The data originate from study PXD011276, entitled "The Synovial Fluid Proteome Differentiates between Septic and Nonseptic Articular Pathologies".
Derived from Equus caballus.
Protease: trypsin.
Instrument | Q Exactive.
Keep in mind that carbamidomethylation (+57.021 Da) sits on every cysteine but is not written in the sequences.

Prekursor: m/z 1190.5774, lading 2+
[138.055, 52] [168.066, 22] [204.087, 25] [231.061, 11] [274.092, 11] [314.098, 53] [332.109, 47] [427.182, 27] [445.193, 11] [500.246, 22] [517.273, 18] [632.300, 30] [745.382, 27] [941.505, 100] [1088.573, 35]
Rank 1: DDTIMATGSEVTAFPVLDQNQK (strong)
Chemical formula: C101H162N26O38S | Matched intensity: 77% | Cleavages seen: 8 of 21 | Observed mass: 2379.140 Da
Peaks accounted for: b2+ 231.061, b3-H2O+ 314.098, b3+ 332.109, b4-H2O+ 427.182, b4+ 445.193, y4-NH3+ 500.246, y4+ 517.273, y5+ 632.300, y6+ 745.382, y8+ 941.505, y9+ 1088.573